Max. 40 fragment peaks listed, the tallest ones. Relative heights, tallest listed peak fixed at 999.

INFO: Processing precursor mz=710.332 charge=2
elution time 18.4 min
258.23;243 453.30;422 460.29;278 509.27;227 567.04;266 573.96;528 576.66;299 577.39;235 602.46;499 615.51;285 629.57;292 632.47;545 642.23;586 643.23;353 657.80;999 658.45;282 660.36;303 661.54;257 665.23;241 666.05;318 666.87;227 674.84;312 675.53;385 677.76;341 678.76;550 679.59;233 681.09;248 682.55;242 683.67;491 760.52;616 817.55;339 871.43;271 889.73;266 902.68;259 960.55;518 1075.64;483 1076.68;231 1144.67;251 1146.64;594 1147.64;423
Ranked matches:
* SE(+57.02)ADAEKNLEEK, 0.60
* (+57.02)-SEADAEKNLEEK, 0.10
Precursor neutral mass: 1418.649 Da
Fragment matches under the best match:
258.23;243(y2-H2O) 453.30;422(unknown) 460.29;278(b4) 509.27;227(unknown) 567.04;266(unknown) 573.96;528(y10++) 576.66;299(unknown) 577.39;235(unknown) 602.46;499(unknown) 615.51;285(unknown) 629.57;292(unknown) 632.47;545(y5) 642.23;586(unknown) 643.23;353(unknown) 657.80;999(unknown) 658.45;282(unknown) 660.36;303(b6) 661.54;257(unknown) 665.23;241(unknown) 666.05;318(unknown) 666.87;227(unknown) 674.84;312(unknown) 675.53;385(unknown) 677.76;341(unknown) 678.76;550(unknown) 679.59;233(unknown) 681.09;248(unknown) 682.55;242(unknown) 683.67;491(unknown) 760.52;616(y6) 817.55;339(unknown) 871.43;271(unknown) 889.73;266(y7) 902.68;259(unknown) 960.55;518(y8) 1075.64;483(y9) 1076.68;231(y9 iso1) 1144.67;251(b10) 1146.64;594(y10) 1147.64;423(y10 iso1)

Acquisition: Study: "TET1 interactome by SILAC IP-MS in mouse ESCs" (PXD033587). Sample source (organism): Mus musculus. The study asks whether TET1 has catalytic activity-independent functions at bivalent genes in mouse embryonic stem cells by mapping its protein interactome. FLAG-tagged TET1 immunoprecipitates were compared with empty-vector immunoprecipitates by SILAC, in two label-swapped biological replicates. The sample: material: embryonic stem cells; silac mix: empty vector IP (light) vs Tet1 FLAG IP (heavy). Peptides were produced with trypsin as the protease. Run on LTQ Orbitrap Velos, fragmented with CID. Fragment tolerance: 0.5 m/z.